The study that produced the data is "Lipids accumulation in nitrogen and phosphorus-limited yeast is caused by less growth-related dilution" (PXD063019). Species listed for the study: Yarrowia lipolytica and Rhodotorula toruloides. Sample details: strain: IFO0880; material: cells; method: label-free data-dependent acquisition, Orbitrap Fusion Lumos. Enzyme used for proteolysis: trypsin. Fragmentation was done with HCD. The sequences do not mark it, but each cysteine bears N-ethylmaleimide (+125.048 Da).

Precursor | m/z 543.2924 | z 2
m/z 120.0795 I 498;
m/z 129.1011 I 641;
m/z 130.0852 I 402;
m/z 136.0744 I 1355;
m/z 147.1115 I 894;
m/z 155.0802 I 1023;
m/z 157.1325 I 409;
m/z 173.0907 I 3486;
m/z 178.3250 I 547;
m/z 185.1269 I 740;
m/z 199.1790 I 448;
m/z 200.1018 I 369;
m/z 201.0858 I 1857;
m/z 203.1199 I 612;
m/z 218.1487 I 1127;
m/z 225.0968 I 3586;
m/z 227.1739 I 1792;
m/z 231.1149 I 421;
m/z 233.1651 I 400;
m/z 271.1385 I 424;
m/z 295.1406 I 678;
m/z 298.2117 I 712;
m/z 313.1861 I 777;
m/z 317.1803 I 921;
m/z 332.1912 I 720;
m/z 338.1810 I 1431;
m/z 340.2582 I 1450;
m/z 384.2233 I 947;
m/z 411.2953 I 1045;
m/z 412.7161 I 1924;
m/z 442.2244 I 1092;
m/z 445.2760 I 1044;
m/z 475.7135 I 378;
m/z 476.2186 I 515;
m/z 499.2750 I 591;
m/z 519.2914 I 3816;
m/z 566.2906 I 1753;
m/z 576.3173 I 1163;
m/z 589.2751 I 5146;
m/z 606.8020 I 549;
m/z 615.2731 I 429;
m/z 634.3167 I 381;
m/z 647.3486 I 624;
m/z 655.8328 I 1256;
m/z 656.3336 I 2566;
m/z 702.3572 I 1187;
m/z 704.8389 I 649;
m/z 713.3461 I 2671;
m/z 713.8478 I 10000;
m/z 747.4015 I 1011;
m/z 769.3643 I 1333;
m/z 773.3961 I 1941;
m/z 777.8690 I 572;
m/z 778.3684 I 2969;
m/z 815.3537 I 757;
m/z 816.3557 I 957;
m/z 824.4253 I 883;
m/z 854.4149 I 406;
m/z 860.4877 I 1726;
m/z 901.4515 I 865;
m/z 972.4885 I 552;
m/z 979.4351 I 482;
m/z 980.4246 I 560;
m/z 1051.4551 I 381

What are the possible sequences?
  IAQALPGMER - 99%

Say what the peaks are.
y5 (589.2751); y5^2+ (295.1406); y6 (702.3572); y7 (773.3961); y8 (901.4515); y9 (972.4885); b2 (185.1269); b3 (313.1861); b4 (384.2233); y8-H2O^2+ (442.2244); a2 (157.1325)

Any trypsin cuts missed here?
Zero.

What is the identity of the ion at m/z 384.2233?
Ion: b4. m/z: 384.2233. Corresponds to the first 4 residues (IAQA), charge 1+.

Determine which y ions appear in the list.
y5, y6, y7, y8 and y9.

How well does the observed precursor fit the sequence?
We calculate m/z 543.2922, so the error is +0.3 ppm.